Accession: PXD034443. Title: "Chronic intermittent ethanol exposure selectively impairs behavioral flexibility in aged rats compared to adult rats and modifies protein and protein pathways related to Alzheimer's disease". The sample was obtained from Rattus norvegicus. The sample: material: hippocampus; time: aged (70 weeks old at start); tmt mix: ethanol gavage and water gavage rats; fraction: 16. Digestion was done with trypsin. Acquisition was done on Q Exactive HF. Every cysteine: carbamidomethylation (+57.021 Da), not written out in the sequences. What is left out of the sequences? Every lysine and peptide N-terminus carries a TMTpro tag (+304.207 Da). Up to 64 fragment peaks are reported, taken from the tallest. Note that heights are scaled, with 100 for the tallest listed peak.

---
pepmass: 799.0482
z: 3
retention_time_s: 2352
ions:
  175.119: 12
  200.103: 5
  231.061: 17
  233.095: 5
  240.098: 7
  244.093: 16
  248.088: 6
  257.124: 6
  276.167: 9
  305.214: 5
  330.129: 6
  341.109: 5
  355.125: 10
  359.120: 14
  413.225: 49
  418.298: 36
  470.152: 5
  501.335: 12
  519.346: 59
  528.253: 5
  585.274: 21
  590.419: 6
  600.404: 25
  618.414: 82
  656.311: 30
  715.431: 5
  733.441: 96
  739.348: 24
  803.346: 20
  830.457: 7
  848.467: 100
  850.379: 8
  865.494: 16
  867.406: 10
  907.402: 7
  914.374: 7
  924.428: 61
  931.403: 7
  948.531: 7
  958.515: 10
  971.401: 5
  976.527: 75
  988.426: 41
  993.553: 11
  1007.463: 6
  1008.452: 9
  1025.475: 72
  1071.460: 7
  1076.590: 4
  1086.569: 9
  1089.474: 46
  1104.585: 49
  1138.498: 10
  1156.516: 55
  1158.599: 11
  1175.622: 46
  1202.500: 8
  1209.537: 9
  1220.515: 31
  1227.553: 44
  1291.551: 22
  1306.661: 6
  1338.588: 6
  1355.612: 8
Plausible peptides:
- LTVDDQQAMTGQM(+15.99)AGDHTR (secure)
Formula: C90[13C]7H160N28[15N]2O36S2; Calculated monoisotopic mass: 2394.1228 Da; Error: -0.0 ppm; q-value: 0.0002; Order taken from the database: none
Matched peaks: 175.119 [y1], 200.103 [int. QA], 231.061 [int. DD], 233.095 [int. MT], 244.093 [int. DQ], 257.124 [int. QQ], 276.167 [y2], 305.214 [tag ion], 330.129 [int. VDD], 359.120 [int. DDQ], 413.225 [y3], 418.298 [b1], 501.335 [b2-18], 519.346 [b2], 528.253 [y4], 585.274 [y5], 590.419 [a3], 600.404 [b3-18], 618.414 [b3], 656.311 [y6], 715.431 [b4-18], 733.441 [b4], 739.348 [y7-64], 803.346 [y7], 830.457 [b5-18], 848.467 [b5], 867.406 [y8-64], 914.374 [y8-17], 924.428 [y9-64], 931.403 [y8], 948.531 [a6], 958.515 [b6-18], 971.401 [y9-17], 976.527 [b6], 988.426 [y9], 1025.475 [y10-64], 1071.460 [y10-18], 1076.590 [a7], 1086.569 [b7-18], 1089.474 [y10], 1104.585 [b7], 1156.516 [y11-64], 1158.599 [b8-17], 1175.622 [b8], 1202.500 [y11-18], 1220.515 [y11], 1227.553 [y12-64], 1291.551 [y12], 1306.661 [b9], 1355.612 [y13-64]